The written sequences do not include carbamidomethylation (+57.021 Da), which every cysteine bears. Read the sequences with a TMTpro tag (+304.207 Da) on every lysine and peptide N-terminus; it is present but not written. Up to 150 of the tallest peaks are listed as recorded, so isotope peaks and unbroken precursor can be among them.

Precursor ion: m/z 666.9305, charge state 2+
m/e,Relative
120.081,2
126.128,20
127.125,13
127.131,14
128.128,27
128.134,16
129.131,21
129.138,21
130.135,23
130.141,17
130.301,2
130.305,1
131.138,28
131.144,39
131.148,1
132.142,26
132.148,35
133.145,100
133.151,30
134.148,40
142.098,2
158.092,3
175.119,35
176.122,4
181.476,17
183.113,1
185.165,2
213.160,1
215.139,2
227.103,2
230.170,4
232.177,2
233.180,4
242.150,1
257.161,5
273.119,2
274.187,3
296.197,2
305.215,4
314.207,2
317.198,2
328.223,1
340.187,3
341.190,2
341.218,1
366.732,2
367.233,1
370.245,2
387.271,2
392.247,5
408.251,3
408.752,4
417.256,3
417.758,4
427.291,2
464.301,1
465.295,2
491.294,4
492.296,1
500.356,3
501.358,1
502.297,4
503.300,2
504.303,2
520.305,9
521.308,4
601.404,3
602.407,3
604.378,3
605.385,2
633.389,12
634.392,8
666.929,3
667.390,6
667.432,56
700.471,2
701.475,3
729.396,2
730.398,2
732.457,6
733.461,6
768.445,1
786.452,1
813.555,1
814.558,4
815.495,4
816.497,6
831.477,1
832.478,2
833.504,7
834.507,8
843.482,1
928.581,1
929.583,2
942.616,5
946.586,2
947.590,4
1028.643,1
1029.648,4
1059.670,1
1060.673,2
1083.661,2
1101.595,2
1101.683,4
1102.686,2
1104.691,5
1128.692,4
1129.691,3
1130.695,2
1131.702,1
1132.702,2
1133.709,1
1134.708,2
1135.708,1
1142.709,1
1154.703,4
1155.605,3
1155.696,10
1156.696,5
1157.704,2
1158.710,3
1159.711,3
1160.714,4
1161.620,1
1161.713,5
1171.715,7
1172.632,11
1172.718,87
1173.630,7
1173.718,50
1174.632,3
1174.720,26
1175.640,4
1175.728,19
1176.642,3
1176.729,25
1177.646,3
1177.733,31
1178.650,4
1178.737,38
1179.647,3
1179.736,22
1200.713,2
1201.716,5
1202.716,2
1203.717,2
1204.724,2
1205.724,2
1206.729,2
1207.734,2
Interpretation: SQLVTLLVR
P(correct): 0.99
Theoretical neutral mass: 1331.8461 Da
Precursor error: +0.2 ppm
Bond coverage: 8 of 8
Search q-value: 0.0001
Ions assigned:
| m/z | ion |
|---|---|
| 133.145 | reporter |
| 134.148 | reporter |
| 131.144 | reporter |
| 175.119 | y1 |
| 132.148 | reporter |
| 133.151 | reporter |
| 131.138 | reporter |
| 128.128 | reporter |
| 132.142 | reporter |
| 130.135 | reporter |
| 129.131 | reporter |
| 129.138 | reporter |
| 126.128 | reporter |
| 130.141 | reporter |
| 128.134 | reporter |
| 127.131 | reporter |
| 127.125 | reporter |
| 633.389 | b3 |
| 520.305 | b2 |
| 634.392 | b3 13C |
| 834.507 | b5 13C |
| 833.504 | b5 |
| 732.457 | b4 |
| 733.461 | b4 13C |
| 257.161 | y2-NH3 |
| 392.247 | b1 |
| 305.215 | whole tag |
| 176.122 | y1 13C |
| 521.308 | b2 13C |
| 815.495 | b5-H2O |
| 502.297 | b2-H2O |
| 158.092 | y1-NH3 |
| 274.187 | y2 |
| 500.356 | y4 |
| 666.929 | parent^2 |
| 601.404 | y5 |
| 503.300 | b2-H2O 13C |
| 387.271 | y3 |
| 370.245 | y3-NH3 |
| 946.586 | b6 |
| 314.207 | int LVT |
| 700.471 | y6 |
| 296.197 | int LVT-H2O |
| 427.291 | int LVTL |
| 504.303 | b2-H2O 13C2 |
| 501.358 | y4 13C |
| 341.218 | int QLV |
| 328.223 | int TLL |
| 1059.670 | b7 |
| 813.555 | y7 |
| 131.148 | reporter |
| 928.581 | b6-H2O |

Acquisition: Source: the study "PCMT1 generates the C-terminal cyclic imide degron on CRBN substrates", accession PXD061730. Organisms in this study: Homo sapiens and Mus musculus. Experimental condition: run type: fraction series; material: hippocampus; tmt channels: wild type and Crbn knockout mice (4 each); fraction: 14. Digest: trypsin. For these measurements the instrument was Orbitrap Eclipse and fragmentation was done by HCD.